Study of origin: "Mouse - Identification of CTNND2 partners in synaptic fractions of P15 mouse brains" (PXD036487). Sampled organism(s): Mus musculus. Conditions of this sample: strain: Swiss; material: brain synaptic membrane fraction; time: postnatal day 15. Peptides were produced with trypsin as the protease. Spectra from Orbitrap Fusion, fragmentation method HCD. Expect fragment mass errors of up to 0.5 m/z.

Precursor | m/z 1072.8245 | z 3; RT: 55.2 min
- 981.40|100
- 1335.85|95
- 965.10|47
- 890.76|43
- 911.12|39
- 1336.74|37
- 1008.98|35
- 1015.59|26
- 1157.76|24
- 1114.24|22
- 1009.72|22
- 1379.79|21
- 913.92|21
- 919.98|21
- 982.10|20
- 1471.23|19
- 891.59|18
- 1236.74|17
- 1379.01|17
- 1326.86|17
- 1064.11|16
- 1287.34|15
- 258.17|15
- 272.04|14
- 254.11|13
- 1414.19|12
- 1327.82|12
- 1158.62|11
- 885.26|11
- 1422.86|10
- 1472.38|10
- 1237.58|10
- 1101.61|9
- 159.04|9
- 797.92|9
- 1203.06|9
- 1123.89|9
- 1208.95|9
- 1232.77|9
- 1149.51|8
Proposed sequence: SSTPSSPTGTSSTDSGGQHLGWGEQQGQWLR
Confidence in the match: 90%
Elemental formula: C134H202N42O51 | Mass error: +0.4 ppm | Explained intensity: 58% | Bonds covered: 11 of 30 | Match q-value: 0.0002 | Protein match: Phosphorylase b kinase regulatory subunit alpha, liver isoform (Phka2, Q8BWJ3) | Residues: 1039-1069
Identified fragments: 159.04 [W immonium] | 258.17 [b3-H2O] | 797.92 [y13^2+] | 890.76 [y15^2+ or y25^3+] | 919.98 [y26^3+] | 965.10 [b21^2+] | 981.40 [y28^3+] | 1008.98 [y29-H2O^3+] | 1101.61 [y9] | 1114.24 [y20^2+] | 1157.76 [y21^2+] | 1236.74 [y23^2+] | 1287.34 [y24^2+] | 1335.85 [y25^2+] | 1379.01 [y26^2+] | 1422.86 [y27^2+] | 1471.23 [y28^2+]